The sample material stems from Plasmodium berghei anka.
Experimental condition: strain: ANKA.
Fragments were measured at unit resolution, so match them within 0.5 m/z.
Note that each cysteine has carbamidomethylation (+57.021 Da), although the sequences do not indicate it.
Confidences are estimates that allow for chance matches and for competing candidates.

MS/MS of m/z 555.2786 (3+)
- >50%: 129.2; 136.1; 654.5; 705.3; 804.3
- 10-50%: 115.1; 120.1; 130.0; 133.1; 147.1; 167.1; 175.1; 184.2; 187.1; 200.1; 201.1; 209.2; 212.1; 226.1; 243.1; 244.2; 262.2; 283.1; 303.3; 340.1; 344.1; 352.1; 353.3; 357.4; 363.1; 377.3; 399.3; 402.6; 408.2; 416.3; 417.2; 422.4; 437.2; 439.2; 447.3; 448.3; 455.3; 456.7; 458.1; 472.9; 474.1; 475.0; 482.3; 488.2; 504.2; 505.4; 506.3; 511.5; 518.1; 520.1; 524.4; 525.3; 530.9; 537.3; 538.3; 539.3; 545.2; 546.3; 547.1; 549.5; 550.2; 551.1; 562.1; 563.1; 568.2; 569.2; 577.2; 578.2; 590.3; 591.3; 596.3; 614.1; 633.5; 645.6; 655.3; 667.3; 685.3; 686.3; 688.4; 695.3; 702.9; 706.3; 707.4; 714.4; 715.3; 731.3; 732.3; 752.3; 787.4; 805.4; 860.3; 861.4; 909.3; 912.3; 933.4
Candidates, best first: {"GGNKPNYEVCELRK": "99%"}
Mods: only the fixed ones
Chemical formula: C70H114N22O23S
Calculated monoisotopic mass: 1662.8148 Da
Share of listed intensity explained: 30%
Measured neutral mass: 1662.814 Da
Order not shown by the fragments: G1-K4, P5-N6
Assignments: 136.1 is imm Y, 147.1 is y1, 303.3 is y2, 340.1 is b4-NH3, 416.3 is y3, 545.2 is y4, 568.2 is b6, 569.2 is b6 isotope, 654.5 is y10^2, 705.3 is y5, 706.3 is y5 isotope, 731.3 is b7, 732.3 is b7 isotope, 787.4 is y6-NH3, 804.3 is y6, 805.4 is y6 isotope, 860.3 is b8, 861.4 is b8 isotope, 933.4 is y7